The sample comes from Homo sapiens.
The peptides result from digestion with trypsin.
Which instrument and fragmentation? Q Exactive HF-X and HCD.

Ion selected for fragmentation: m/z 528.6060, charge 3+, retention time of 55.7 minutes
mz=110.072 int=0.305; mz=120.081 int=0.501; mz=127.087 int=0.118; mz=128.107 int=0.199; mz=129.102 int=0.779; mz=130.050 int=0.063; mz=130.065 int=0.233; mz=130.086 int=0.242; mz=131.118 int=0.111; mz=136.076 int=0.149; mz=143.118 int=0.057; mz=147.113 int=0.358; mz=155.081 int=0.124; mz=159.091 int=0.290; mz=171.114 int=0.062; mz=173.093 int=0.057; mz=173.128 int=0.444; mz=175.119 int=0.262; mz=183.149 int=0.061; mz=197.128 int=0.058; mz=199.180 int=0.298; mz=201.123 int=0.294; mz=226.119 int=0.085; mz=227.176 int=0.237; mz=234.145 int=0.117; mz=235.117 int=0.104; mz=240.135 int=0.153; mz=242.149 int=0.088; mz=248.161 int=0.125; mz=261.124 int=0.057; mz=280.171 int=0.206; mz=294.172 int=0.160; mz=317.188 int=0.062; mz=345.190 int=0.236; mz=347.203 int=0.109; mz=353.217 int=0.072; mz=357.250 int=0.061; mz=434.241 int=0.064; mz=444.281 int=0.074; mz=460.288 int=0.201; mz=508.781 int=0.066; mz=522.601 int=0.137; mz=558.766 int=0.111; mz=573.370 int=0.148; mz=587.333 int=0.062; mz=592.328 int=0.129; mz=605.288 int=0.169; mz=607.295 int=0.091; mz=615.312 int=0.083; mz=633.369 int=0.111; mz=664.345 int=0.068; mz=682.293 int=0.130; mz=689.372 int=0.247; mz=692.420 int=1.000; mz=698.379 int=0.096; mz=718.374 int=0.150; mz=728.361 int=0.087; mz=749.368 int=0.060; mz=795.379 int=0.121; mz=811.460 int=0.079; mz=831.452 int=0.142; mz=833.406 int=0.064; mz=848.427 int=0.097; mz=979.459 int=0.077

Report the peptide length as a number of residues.
Its length is 12 residues.

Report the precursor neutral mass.
1582.796 Da, obtained as 3 × (m/z − 1.00728).

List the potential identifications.
EKLPHMVEWWTK, probability 99%

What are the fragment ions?
immonium H 110.072; y1-H2O 129.102; y1-NH3 130.086; y1 147.113; immonium W 159.091; b2-H2O 240.135; y2 248.161; b5-H2O^2 294.172; b3-H2O 353.217; y3 434.241; precursor-H2O^3 522.601; y8^2 558.766; b5-H2O 587.333; y9^2 607.295; b6-H2O 718.374; y5 749.368; y6 848.427; y7 979.459

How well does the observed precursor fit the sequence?
From the calculated m/z, 528.6061, an error of -0.3 ppm follows.

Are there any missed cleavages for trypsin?
Yes, 1; the enzyme did not cut after K2.

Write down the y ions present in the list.
y1, y2, y3, y5, y6, y7, y8 and y9.